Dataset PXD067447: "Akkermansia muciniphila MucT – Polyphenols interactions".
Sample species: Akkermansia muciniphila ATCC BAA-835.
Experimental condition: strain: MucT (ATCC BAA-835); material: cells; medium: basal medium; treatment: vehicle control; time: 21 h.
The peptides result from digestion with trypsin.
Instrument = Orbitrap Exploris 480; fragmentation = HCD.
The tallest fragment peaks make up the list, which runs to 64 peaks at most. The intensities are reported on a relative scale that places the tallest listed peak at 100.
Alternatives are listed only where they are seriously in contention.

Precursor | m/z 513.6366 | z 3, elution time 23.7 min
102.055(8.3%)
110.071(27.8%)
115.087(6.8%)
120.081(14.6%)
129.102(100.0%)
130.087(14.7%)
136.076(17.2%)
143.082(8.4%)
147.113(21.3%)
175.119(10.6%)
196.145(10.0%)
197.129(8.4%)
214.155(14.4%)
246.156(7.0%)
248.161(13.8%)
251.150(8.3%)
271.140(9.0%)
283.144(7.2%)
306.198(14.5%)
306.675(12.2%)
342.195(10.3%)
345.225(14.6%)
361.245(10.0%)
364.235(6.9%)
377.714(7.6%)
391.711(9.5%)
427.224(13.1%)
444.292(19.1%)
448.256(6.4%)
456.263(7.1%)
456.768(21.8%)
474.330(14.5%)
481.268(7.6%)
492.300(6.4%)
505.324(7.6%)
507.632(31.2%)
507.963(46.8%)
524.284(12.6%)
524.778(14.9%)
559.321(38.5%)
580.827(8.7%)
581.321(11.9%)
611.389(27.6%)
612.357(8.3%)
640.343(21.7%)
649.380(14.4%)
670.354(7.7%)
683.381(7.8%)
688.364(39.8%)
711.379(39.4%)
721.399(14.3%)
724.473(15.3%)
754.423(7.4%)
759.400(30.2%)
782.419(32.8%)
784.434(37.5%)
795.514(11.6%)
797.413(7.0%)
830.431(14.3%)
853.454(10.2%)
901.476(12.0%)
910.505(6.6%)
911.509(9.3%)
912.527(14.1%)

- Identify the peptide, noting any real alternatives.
  QIKADSTALHLLTK [very strong, 99%]

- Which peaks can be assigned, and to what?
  {"immonium H": 110.07, "y1-H2O": 129.10, "y1-NH3": 130.09, "y1": 147.11, "a2": 214.16, "y2": 248.16, "y5^2": 306.20, "y3": 361.25, "LHL internal": 364.24, "y4": 474.33, "y9^2": 492.30, "precursor-H2O^3": 507.63, "precursor-NH3^3": 507.96, "b10-H2O^2": 524.28, "b10-NH3^2": 524.78, "b11-H2O^2": 580.83, "b11-NH3^2": 581.32, "y5": 611.39, "y12^2": 649.38, "y6": 724.47, "y7": 795.51, "b8-H2O": 797.41, "b9-H2O": 910.51}

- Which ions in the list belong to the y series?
  y1, y2, y3, y4, y5, y6, y7, y9 and y12.

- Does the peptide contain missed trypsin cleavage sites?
  The sequence shows 1: after K3.

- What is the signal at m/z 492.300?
  Assignment for m/z 492.300: y9^2, i.e. the last 9 residues (STALHLLTK), charge 2+.

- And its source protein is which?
  site-specific DNA-methyltransferase (adenine-specific) (Amuc_1915, B2UNL2), residues 743 to 756.